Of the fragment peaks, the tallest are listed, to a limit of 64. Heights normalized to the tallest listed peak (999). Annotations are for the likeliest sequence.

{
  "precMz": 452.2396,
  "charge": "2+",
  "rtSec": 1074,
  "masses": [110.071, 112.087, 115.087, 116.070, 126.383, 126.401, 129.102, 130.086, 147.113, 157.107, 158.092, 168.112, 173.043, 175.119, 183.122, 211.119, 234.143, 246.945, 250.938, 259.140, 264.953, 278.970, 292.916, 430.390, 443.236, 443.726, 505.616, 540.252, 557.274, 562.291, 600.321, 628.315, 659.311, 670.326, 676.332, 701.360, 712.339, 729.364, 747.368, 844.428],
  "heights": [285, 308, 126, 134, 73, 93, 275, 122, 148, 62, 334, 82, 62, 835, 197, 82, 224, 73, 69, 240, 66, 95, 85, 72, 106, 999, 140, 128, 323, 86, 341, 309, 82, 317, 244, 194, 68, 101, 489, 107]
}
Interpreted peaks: 175.119 y1, 562.291 y6, 676.332 y7, 747.368 y8, 557.274 b6, 628.315 b7, 729.364 b8, 157.107 y1-18, 158.092 y1-17, 259.140 y2-17, 659.311 y7-17, 211.119 b2-17, 540.252 b6-17, 712.339 b8-17, 600.321 a7, 701.360 a8, 443.236 parent-18(2+), 443.726 parent-17(2+), 112.087 imm R-17
Match: RANSAGATR (0.99)
PTMs: none
Theoretical neutral mass: 902.4682 Da
Intensity explained: 65%
Cleavages seen: 6 of 8
Protein: Gelsolin (GSN, P06396)
Position in protein: 569-577
Protein's organism: Homo sapiens
Cleavage: one end was not made by the enzyme
Stretches of unproven order: S4-G6

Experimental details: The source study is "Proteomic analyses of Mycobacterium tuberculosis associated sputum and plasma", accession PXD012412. Species listed for the study: Mycobacterium tuberculosis and Homo sapiens. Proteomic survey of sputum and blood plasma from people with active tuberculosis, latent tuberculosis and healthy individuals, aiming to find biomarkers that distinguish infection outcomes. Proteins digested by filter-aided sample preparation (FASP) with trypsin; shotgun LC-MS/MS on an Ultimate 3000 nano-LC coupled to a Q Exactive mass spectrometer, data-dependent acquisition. Sample conditions: extract: FASP tryptic digest. The proteins underwent trypsin digestion. How were the spectra acquired? On Q Exactive, using HCD.